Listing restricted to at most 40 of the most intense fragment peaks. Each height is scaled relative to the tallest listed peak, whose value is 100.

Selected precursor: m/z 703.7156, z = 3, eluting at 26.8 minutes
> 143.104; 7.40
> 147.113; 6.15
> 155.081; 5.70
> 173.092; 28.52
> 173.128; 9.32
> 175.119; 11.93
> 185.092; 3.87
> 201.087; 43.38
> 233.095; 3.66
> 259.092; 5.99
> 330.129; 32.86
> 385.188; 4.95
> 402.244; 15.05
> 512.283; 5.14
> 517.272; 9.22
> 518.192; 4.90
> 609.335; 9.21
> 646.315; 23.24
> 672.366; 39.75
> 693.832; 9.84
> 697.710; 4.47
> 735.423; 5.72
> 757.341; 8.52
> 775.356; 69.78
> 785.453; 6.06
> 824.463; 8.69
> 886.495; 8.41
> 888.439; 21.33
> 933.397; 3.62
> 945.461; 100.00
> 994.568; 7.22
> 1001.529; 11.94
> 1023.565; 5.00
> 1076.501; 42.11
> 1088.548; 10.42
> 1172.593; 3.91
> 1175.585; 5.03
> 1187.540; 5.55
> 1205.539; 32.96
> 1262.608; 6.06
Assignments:
ion	m/z
y(1) +K	147.113
y(4) +EHV	512.283
y(5) +P	609.335
y(7) +SK	824.463
y(9) +GI	994.568
b(2) +EA	201.087
b(12)	1172.593
a(2)	173.092
p-H2O+++	697.710
Sequence: EATDKPVAVGFGISKPEHVK (fairly confident, 90%)
Modifications: none
Calculated mass: 2108.1266 Da
Share of listed intensity explained: 18%
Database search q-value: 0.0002
Observed mass: 2108.125 Da
Stretches of unproven order: E1-A2, T3-F11, S14-K15, E17-V19

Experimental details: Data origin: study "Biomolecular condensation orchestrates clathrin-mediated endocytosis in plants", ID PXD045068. Organism of origin: Arabidopsis thaliana. PSB-D Arabidopsis cell suspension cultures expressing AtEH1-linker-TurboID; biotinylated proteins streptavidin-enriched and digested; LC-MS/MS on Q Exactive; Mascot search; enrichment scored against unrelated-bait TurboID datasets. Sample conditions: strain: PSB-D; material: cell suspension culture. Digested with trypsin. Recorded on Q Exactive.